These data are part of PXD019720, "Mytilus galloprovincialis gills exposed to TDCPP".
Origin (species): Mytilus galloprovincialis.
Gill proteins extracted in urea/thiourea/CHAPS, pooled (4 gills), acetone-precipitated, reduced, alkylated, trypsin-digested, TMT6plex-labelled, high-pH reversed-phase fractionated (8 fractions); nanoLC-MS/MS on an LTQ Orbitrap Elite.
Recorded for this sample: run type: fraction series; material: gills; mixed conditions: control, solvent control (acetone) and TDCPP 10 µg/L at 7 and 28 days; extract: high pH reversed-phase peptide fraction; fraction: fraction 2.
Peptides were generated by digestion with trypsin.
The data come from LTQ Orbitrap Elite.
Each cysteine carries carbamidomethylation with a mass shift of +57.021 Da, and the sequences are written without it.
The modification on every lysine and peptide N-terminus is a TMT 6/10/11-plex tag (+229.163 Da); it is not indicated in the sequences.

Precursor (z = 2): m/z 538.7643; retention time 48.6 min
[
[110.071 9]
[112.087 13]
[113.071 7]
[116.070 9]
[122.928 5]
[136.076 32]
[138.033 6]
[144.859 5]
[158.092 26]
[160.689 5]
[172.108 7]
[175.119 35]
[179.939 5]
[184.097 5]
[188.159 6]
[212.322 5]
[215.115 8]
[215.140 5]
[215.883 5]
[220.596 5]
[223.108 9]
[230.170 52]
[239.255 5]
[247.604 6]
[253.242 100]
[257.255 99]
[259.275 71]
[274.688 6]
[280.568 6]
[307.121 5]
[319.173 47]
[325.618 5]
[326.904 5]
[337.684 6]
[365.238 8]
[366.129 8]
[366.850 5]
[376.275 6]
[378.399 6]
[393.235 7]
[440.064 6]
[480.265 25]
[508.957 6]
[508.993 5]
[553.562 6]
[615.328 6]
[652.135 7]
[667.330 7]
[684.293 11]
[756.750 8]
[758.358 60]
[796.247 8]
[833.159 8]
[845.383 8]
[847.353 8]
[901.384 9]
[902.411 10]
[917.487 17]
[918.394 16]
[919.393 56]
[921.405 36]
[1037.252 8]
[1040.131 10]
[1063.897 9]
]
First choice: YSYDSGR
Probability: 0.90
Other possibilities: nothing close
Modifications: only the fixed ones; Calculated monoisotopic mass: 1075.5137 Da; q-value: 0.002; Measured neutral mass: 1075.514 Da; Order not fixed by the main ion series: Y3-D4
Labelled peaks: y1 175.119, y3 319.173, y6 684.293, b1 393.235, b2 480.265, b4 758.358, b5 845.383, b6 902.411, y1-NH3 158.092, y2-NH3 215.115, a1 365.238, a3 615.328, int SYD 366.129, imm. R-NH3 112.087, imm. Y 136.076, intact tag 230.170